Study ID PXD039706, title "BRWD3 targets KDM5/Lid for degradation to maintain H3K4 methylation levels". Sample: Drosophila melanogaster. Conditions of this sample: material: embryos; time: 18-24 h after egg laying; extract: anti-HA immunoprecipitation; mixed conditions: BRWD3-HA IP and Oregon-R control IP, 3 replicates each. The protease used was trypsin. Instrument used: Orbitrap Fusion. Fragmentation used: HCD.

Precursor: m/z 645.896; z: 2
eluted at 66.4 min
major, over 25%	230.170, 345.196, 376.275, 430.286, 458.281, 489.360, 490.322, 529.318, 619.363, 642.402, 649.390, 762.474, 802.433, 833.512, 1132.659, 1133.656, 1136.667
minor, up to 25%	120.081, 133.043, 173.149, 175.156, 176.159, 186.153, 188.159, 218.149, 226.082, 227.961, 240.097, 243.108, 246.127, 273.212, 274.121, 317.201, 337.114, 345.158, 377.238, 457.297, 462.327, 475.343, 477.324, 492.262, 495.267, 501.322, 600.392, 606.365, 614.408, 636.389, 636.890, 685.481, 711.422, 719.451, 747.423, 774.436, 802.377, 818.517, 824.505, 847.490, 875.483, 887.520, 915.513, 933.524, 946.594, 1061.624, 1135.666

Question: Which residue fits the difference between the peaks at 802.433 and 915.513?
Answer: Observed difference: 113.080. Matching residue: leucine or isoleucine (L/I). Residue mass: 113.084.

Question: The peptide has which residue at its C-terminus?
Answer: The residue is lysine (K).

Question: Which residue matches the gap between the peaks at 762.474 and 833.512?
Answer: Delta = 71.038; match: alanine (A) (residue mass 71.037).

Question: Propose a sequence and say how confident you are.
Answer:
#1 (tmt)-DLAIC(cam)IK(tmt) | firm

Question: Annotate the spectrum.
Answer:
133.04  immonium C(cam)
230.17  intact tag
246.13  int IC(cam)-CO
274.12  int IC(cam)
317.20  a1
345.16  int AIC(cam)
345.20  b1
376.28  y1
430.29  a2
458.28  b2
489.36  y2
501.32  a3
529.32  b3
614.41  a4
636.89  p-H2O²⁺
642.40  b4
649.39  y3
762.47  y4
774.44  a5
802.43  b5
833.51  y5
887.52  a6
915.51  b6
946.59  y6

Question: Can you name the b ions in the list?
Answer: b1, b2, b3, b4, b5 and b6.

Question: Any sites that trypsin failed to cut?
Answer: There are none.

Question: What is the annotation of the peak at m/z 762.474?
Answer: m/z 762.474 is labelled y4, which refers to the last 4 residues (ICIK), charge 1+.

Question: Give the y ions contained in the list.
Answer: y1, y2, y3, y4, y5 and y6.